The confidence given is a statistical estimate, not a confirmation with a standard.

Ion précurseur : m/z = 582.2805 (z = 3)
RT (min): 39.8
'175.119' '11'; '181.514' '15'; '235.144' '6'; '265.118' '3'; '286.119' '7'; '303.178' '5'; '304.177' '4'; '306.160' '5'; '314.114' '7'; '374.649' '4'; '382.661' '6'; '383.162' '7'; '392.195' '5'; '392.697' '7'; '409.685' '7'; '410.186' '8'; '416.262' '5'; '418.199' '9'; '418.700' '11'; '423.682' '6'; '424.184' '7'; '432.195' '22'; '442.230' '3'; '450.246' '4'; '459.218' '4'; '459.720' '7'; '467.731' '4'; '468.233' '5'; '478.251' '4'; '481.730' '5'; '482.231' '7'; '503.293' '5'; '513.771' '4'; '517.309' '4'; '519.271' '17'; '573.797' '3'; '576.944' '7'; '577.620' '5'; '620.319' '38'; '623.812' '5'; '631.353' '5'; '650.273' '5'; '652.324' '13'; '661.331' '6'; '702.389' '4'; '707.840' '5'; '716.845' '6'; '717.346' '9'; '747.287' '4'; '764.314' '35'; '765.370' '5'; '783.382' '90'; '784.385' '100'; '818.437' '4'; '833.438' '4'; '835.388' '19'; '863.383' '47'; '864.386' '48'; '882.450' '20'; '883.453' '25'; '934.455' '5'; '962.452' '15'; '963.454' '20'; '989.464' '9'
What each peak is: [(783.382, "y6"), (864.386, "b7 iso1"), (863.383, "b7"), (620.319, "y5"), (764.314, "b6"), (432.195, "b7²⁺"), (882.450, "y7"), (835.388, "a7"), (519.271, "y4"), (962.452, "b8"), (175.119, "y1"), (382.661, "b6²⁺"), (423.682, "b7-NH3²⁺"), (481.730, "b8²⁺"), (392.195, "y6²⁺"), (306.160, "y2"), (765.370, "y6-H2O"), (934.455, "a8"), (650.273, "b5"), (747.287, "b6-NH3"), (304.177, "b2"), (265.118, "int(YT)")]
ID: FREC(+57.02)GNVVYTNVMR 99%
Chemical formula: C74H117N23O22S2; Intensity explained: 52%; Organism: Chlamydomonas reinhardtii; Precursor neutral mass: 1743.820 Da; Residues whose order the peaks leave open: F1-R2, E3-G5, N11-V12

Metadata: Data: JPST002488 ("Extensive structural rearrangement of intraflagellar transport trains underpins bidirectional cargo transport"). Sample organism: Chlamydomonas reinhardtii. Experimental condition: strain: CC-4422 (dhc1b-3, mt+); genotype: dhc1b-3 temperature-sensitive dynein-2 heavy chain mutant; material: cilia; treatment: 34 °C for 10 hours, in situ DSSO cross-linking; medium: Tris-acetate-phosphate (TAP); extract: DSSO cross-linked peptides, size exclusion chromatography fraction; fraction: SEC B12. The proteins were cleaved with trypsin. Acquisition was done on Orbitrap Eclipse.